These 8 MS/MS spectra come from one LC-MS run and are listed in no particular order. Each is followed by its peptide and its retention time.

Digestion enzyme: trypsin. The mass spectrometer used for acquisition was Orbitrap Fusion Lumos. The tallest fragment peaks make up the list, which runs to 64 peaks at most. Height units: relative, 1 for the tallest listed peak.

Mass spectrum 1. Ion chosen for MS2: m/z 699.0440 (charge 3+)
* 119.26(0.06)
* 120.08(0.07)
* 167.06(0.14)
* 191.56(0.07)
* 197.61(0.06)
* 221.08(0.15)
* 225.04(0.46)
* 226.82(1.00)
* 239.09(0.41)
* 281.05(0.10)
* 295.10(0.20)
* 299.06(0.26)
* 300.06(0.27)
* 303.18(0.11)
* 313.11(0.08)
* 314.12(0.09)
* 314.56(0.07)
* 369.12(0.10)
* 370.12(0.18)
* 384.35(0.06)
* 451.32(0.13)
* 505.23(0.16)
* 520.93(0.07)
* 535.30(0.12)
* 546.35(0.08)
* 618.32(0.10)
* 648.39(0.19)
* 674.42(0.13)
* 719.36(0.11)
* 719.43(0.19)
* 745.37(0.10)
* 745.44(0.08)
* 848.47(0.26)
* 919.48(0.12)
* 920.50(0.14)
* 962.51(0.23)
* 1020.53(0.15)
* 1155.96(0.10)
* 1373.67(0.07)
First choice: [TMTpro]-ETLAENLTSLTLSN[Deamidated]GAR - 0.95
Labelled peaks:
- 848.47: b5+
- 962.51: b6+
- 648.39: b3+
- 719.43: b4+
- 505.23: y5+
- 1020.53: y10+
- 535.30: b2+
- 919.48: y9+
- 719.36: y7+
- 303.18: y3+
- 618.32: y6+
Recorded at 80.6 min

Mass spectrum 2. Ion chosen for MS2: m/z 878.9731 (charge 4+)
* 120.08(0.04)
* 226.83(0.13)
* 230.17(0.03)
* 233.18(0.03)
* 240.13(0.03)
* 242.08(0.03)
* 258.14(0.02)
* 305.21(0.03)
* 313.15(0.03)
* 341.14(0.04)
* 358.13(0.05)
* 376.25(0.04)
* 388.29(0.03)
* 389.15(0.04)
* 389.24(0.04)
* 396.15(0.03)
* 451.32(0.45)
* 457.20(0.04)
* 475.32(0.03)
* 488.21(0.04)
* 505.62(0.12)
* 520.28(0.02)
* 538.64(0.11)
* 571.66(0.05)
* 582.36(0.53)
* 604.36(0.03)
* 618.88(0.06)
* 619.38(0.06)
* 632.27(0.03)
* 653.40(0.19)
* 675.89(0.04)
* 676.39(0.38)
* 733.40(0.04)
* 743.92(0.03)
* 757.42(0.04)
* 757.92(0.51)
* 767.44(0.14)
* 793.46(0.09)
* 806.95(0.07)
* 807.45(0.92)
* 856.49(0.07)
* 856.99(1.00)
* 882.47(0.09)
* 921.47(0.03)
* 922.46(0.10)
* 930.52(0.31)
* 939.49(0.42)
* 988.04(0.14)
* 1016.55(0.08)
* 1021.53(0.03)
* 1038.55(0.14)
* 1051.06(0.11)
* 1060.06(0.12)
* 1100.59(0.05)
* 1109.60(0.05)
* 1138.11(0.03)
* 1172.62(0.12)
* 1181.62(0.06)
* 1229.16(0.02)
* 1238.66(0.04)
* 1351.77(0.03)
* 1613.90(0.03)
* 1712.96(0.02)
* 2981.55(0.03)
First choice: [TMTpro]-AVEEK[TMTpro]ADYVVFN[Deamidated]GSVGSLVGDNAMK[TMTpro] - 0.99
Labelled peaks:
- 856.99: b10++
- 807.45: b9++
- 582.36: y2+
- 757.92: b8++
- 451.32: y1+
- 939.49: y6+
- 676.39: b7++
- 930.52: b11++
- 653.40: y3+
- 1038.55: y7+
- 767.44: y4+
- 988.04: b12++
- 1172.62: b17-H2O++
- 1060.06: b14++
- 1051.06: b14-H2O++
- 922.46: y6-NH3+
- 882.47: y5+
- 1016.55: b13++
- 619.38: K[TMTpro]AD internal
- 1181.62: b17++
- 618.88: b6++
- 358.13: GDNA internal
- 1109.60: b15++
- 1100.59: b15-H2O++
- 376.25: b1+
- 120.08: Imm-F
- 733.40: b4+
- 921.47: y6-H2O+
- 1138.11: b16++
- 1351.77: b7+
- 1021.53: y7-NH3+
- 240.13: GSL-H2O internal
- 604.36: b3+
- 475.32: b2+
- 305.21: cleaved tag
- 1613.90: b9+
- 1712.96: b10+
- 258.14: GSL internal
- 1229.16: b18-H2O++
Recorded at 82.8 min

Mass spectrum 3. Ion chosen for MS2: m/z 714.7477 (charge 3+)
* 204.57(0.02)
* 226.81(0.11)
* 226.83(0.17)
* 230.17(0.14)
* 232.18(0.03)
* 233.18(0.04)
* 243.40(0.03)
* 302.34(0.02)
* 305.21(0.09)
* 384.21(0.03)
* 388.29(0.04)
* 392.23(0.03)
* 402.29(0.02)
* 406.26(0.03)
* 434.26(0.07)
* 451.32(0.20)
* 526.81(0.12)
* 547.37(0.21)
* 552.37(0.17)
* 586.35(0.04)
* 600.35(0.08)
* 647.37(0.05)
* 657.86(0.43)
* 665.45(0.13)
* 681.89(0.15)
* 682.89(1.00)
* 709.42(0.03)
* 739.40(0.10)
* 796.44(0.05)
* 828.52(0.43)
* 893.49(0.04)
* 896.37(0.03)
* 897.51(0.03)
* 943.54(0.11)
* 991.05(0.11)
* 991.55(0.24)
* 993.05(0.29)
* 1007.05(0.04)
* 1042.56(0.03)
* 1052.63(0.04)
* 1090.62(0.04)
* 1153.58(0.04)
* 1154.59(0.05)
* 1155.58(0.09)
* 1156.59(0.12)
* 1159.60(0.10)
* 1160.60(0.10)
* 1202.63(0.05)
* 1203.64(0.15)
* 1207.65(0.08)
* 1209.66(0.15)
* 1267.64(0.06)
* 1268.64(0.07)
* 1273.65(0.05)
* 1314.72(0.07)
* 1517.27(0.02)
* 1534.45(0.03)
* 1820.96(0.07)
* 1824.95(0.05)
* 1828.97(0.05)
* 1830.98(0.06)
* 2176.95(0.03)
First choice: [TMTpro]-EK[TMTpro]GEFN[Deamidated]YLTK[TMTpro] - 0.99
Labelled peaks:
- 828.52: y4+
- 657.86: b6++
- 451.32: y1+
- 552.37: y2+
- 665.45: y3+
- 526.81: b4++
- 943.54: y5+
- 739.40: b7++
- 305.21: cleaved tag
- 600.35: b5++
- 434.26: b1+
- 1314.72: b6+
- 1202.63: y7-NH3+
- 1090.62: y6+
- 1052.63: b4+
- 406.26: a1+
Recorded at 61.2 min

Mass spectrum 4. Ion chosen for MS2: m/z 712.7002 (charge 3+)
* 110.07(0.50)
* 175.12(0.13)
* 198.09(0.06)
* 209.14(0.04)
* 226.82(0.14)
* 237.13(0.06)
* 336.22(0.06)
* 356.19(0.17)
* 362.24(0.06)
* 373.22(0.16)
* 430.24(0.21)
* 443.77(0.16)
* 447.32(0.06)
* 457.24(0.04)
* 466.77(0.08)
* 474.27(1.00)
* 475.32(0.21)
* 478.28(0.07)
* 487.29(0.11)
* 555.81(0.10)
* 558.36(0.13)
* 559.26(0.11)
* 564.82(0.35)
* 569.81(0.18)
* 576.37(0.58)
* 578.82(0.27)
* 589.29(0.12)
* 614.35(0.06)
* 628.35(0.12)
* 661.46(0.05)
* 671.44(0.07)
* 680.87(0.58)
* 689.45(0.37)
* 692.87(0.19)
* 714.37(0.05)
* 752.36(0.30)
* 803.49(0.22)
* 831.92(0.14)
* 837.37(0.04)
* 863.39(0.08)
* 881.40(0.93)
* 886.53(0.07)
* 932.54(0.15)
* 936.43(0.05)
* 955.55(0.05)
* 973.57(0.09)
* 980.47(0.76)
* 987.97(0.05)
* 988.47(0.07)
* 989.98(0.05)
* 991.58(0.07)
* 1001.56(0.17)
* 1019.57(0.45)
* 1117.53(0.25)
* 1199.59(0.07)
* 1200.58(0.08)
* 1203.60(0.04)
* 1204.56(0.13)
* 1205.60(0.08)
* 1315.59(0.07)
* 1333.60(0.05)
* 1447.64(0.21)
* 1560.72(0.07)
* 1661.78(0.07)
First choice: [TMTpro]-GITINT[Formyl]SHVEYDTPTR - 0.90
Labelled peaks:
- 474.27: y4+
- 881.40: y7+
- 980.47: y8+
- 576.37: b3+
- 110.07: Imm-H
- 1019.57: b7+
- 689.45: b4+
- 752.36: y6+
- 578.82: b8++
- 1117.53: y9+
- 803.49: b5+
- 475.32: b2+
- 1447.64: y12+
- 692.87: b10++
- 569.81: b8-H2O++
- 356.19: y3-NH3+
- 1001.56: b7-H2O+
- 373.22: y3+
- 932.54: b6+
- 831.92: b12++
- 1204.56: y10+
- 558.36: b3-H2O+
- 175.12: y1+
- 589.29: y5+
- 628.35: b9++
- 559.26: y9++
- 863.39: y7-H2O+
- 1661.78: y14+
- 1560.72: y13+
- 671.44: b4-H2O+
- 1315.59: y11-H2O+
- 362.24: b1+
- 447.32: a2+
- 237.13: HV internal
- 661.46: a4+
- 1333.60: y11+
- 457.24: y4-NH3+
- 209.14: HV-CO internal
Recorded at 57.7 min

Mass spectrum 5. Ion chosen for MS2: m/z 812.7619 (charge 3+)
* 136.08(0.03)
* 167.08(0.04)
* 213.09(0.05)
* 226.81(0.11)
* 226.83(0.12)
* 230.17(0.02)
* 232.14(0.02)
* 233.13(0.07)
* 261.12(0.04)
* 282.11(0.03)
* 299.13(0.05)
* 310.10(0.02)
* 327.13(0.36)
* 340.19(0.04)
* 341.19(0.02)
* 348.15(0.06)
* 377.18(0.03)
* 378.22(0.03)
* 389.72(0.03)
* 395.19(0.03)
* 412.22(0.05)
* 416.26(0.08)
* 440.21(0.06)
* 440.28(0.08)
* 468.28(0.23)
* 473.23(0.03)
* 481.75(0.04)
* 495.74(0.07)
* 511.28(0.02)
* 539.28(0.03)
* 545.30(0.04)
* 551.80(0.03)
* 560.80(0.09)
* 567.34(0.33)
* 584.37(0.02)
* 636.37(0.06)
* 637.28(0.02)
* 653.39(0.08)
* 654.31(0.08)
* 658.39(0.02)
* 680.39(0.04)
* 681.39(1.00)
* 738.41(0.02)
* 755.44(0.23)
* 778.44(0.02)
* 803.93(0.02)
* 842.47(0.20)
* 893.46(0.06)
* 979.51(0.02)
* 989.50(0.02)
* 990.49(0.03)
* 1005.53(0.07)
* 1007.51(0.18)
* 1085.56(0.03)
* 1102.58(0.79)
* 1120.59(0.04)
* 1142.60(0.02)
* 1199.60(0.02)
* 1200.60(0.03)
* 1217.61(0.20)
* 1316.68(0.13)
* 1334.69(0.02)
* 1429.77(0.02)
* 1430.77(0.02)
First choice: [TMTpro]-YVNPN[Deamidated]NIVDPYSPLELAGR - 0.95
Labelled peaks:
- 681.39: b3+
- 1102.58: y10+
- 327.13: NPN[Deamidated] internal
- 567.34: b2+
- 755.44: y7+
- 468.28: b1+
- 1217.61: y11+
- 842.47: y8+
- 1007.51: b6+
- 1316.68: y12+
- 416.26: y4+
- 654.31: PN[Deamidated]NIVD internal
- 440.28: a1+
- 653.39: a3+
- 1005.53: y9+
- 233.13: PY-CO internal
- 348.15: PYS internal
- 440.21: PN[Deamidated]NI internal
- 893.46: b5+
- 213.09: PN[Deamidated] internal
- 340.19: PLE internal
- 1120.59: b7+
- 261.12: PY internal
- 545.30: y5+
- 551.80: y10++
- 539.28: PN[Deamidated]NIV internal
- 378.22: y7++
- 990.49: b6-NH3+
- 136.08: Imm-Y
- 1085.56: y10-NH3+
- 979.51: a6+
- 232.14: y2+
- 738.41: y7-NH3+
- 1430.77: y13+ 13C
- 1334.69: b9+
- 658.39: y6+
- 989.50: b6-H2O+
- 778.44: b4+
- 1429.77: y13+
- 1199.60: y11-H2O+
Recorded at 82.5 min

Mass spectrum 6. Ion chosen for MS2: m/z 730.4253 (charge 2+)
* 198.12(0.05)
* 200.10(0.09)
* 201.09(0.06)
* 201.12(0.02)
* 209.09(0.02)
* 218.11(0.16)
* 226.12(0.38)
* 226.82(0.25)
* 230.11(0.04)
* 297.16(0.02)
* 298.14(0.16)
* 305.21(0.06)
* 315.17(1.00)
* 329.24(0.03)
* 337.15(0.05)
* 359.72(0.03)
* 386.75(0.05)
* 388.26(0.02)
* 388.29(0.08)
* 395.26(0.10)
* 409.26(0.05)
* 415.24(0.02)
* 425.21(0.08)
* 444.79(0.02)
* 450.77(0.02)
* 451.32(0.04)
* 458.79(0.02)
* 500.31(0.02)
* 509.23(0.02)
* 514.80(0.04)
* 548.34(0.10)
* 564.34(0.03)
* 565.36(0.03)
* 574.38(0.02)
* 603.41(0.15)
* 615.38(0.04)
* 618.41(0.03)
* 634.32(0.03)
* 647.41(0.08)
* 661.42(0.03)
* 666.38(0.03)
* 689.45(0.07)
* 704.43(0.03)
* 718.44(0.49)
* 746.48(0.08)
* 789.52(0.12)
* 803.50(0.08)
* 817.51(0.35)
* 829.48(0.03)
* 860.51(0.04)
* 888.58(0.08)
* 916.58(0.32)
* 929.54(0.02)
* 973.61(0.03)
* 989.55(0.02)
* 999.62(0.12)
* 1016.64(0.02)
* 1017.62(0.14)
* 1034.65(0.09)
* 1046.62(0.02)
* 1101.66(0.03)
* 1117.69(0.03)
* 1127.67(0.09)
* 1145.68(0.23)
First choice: GIK[TMTpro]DVVTQPQA - 0.99
Labelled peaks:
- 315.17: y3+
- 718.44: b4+
- 226.12: QP internal
- 817.51: b5+
- 916.58: b6+
- 1145.68: b8+
- 298.14: y3-NH3+
- 218.11: y2+
- 603.41: b3+
- 1017.62: b7+
- 999.62: b7-H2O+
- 789.52: a5+
- 548.34: K[TMTpro]D internal
- 200.10: y2-H2O+
- 1127.67: b8-H2O+
- 647.41: K[TMTpro]DV internal
- 746.48: K[TMTpro]DVV internal
- 888.58: a6+
- 425.21: y4-H2O+
- 201.09: y2-NH3+
- 305.21: cleaved tag
- 409.26: b5++
- 198.12: QP-CO internal
- 230.11: TQ internal
- 1117.69: a8+
- 564.34: b8-H2O++
- 661.42: IK[TMTpro]D internal
- 500.31: b7-H2O++
- 201.12: VT internal
- 297.16: y3-H2O+
- 458.79: b6++
Recorded at 50.8 min

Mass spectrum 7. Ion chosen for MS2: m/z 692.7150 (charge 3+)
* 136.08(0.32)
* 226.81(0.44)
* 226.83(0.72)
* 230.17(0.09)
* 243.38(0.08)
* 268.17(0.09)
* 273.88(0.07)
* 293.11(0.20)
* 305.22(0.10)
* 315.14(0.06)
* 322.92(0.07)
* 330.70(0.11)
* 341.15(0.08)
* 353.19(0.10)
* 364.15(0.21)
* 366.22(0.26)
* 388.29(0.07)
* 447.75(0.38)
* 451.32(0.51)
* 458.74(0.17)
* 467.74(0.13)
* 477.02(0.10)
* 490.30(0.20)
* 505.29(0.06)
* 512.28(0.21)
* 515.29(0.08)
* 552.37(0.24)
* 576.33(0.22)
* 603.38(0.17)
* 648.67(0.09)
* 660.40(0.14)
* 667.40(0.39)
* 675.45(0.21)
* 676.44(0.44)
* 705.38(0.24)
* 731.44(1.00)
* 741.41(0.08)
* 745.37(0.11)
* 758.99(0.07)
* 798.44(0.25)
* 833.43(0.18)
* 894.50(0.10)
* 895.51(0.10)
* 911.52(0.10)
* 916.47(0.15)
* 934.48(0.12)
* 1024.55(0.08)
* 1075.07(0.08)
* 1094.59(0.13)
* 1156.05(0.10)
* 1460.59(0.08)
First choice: [TMTpro]-GQIGAYEAALMN[Deamidated]TK[TMTpro] - 0.99
Labelled peaks:
- 731.44: b5+
- 451.32: y1+
- 667.40: y3+
- 447.75: y5-NH3++
- 136.08: Imm-Y
- 798.44: y4+
- 552.37: y2+
- 364.15: AYE internal
- 293.11: YE internal
- 490.30: b2+
- 603.38: b3+
- 660.40: b4+
- 1094.59: b8+
- 911.52: y5+
- 895.51: b6+ 13C
- 894.50: b6+
- 305.22: cleaved tag
Recorded at 78.1 min

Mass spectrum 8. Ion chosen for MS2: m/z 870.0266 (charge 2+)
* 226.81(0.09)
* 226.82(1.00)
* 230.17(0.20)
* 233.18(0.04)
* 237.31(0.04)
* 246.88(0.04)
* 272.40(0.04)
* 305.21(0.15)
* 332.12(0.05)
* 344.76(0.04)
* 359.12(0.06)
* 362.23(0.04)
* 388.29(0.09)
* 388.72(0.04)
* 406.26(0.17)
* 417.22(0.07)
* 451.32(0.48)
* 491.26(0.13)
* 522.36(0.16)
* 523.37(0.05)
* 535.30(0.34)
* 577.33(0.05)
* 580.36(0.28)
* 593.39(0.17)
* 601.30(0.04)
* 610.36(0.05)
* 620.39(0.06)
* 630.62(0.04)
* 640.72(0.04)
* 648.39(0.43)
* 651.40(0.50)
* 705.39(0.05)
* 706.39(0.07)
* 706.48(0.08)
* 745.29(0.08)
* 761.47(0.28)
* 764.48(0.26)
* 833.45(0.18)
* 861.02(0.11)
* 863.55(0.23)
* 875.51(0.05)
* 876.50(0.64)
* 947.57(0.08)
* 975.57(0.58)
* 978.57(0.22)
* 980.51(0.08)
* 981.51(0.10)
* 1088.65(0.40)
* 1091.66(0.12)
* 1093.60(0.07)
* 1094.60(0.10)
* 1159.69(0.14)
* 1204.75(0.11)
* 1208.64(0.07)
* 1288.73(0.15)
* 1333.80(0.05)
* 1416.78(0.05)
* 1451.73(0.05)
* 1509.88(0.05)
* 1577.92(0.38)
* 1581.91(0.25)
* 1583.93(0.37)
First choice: [TMTpro]-TQ[Deamidated]LIDVIAEK[TMTpro] - 0.99
Labelled peaks:
- 876.50: b5+
- 975.57: b6+
- 651.40: y3+
- 451.32: y1+
- 648.39: b3+
- 1088.65: b7+
- 535.30: b2+
- 580.36: y2+
- 761.47: b4+
- 764.48: y4+
- 863.55: y5+
- 978.57: y6+
- 406.26: b1+
- 1288.73: b9+
- 305.21: cleaved tag
- 1159.69: b8+
- 1091.66: y7+
- 861.02: parent-H2O++
- 1204.75: y8+
- 947.57: a6+
- 620.39: a3+
- 1333.80: y9+
Recorded at 83.5 min